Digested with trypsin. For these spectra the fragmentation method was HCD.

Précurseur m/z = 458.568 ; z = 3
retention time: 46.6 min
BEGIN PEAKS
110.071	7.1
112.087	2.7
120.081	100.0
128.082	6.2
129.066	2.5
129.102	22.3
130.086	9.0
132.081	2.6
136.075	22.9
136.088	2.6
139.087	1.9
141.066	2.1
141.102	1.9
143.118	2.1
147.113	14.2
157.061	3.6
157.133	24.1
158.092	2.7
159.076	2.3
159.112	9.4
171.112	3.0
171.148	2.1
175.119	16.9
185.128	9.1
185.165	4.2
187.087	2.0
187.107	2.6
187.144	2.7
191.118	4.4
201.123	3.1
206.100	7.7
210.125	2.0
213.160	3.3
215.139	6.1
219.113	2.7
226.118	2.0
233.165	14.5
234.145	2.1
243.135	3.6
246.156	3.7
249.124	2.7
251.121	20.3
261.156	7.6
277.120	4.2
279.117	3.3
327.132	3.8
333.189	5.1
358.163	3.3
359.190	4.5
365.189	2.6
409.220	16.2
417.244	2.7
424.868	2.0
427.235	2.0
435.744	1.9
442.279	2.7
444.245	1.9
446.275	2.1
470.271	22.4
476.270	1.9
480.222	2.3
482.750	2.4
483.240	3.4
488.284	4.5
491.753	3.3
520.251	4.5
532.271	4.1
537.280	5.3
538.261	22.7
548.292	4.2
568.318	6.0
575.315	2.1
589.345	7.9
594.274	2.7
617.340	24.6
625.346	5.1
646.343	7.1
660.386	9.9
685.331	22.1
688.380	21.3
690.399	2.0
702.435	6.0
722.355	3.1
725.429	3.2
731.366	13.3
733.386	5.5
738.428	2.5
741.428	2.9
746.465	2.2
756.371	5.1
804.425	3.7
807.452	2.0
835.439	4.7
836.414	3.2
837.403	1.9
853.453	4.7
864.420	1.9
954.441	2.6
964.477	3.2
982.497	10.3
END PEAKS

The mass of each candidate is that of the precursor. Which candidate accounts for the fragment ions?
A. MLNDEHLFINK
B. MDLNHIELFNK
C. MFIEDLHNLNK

(C)
Totals of matched b and y ions: 2 for A, 2 for B and 11 for C.

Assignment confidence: 99%
Fragment assignments: H immonium at 110.071; F immonium at 120.081; y_1-H2O at 129.102; y_1-NH3 at 130.086; y_1 at 147.113; a_2 at 251.121; y_2 at 261.156; b_2 at 279.117; internal-IED at 358.163; y_7 2+ at 427.235; internal-DLHN at 480.222; y_8-H2O 2+ at 482.750; y_8-NH3 2+ at 483.240; y_4 at 488.284; y_8 2+ at 491.753; y_9 2+ at 548.292; y_5 at 625.346; y_6 at 738.428; y_7-H2O at 835.439; y_7 at 853.453; y_8 at 982.497
Probably co-isolated: RIAEFAFEYAR (3+), giving y_1 at 175.119; y_2 at 246.156; y_3 at 409.220; b_4 at 470.271; y_4 at 538.261; b_5 at 617.340; y_5 at 685.331; b_6 at 688.380; y_6 at 756.371